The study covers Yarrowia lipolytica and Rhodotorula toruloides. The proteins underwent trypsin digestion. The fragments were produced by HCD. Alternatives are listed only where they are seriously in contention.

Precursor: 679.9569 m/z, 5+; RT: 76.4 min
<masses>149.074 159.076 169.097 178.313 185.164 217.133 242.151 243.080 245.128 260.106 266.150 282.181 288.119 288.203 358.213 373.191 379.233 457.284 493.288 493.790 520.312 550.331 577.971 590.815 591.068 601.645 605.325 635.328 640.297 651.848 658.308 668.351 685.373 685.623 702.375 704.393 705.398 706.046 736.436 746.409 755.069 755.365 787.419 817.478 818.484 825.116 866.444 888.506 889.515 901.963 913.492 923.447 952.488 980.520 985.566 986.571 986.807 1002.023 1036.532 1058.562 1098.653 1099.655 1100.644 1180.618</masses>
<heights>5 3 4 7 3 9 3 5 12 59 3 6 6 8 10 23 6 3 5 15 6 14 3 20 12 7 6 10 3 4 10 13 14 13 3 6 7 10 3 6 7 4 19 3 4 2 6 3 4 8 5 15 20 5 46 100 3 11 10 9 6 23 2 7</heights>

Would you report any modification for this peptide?
No.

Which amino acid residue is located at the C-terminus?
Residue: lysine (K).

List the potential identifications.
TGEIGAEPPALPFLVTANDVTHGKPHPEPYLK (high)

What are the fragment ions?
b2 = 159.076, internal-IGA = 242.151, internal-PPA = 266.150, internal-PAL = 282.181, b3 = 288.119, internal-LPF = 358.213, internal-PPAL = 379.233, internal-PFLV = 457.284, y4 = 520.312, y15 3+ = 577.971, y16 3+ = 601.645, y17 3+ = 635.328, b7-H2O = 640.297, y11 2+ = 651.848, b7 = 658.308, y18 3+ = 668.351, y12 2+ = 702.375, y19 3+ = 706.046, y6 = 746.409, y20 3+ = 755.069, b8 = 755.365, y21 3+ = 787.419, y22 3+ = 825.116, y15 2+ = 866.444, y16 2+ = 901.963, y25 3+ = 913.492, b10 = 923.447, y17 2+ = 952.488, y8 = 980.520, y18 2+ = 1002.023, b11 = 1036.532, y19 2+ = 1058.562, y21 2+ = 1180.618
Further peaks fit a co-eluting peptide: MQLPAIVTTDLR/2 at m/z 679.38, with b2 = 260.106, y2 = 288.203, b3 = 373.191, y5 = 605.325, y6 = 704.393, y7 = 817.478, y9 = 985.566, y10 = 1098.653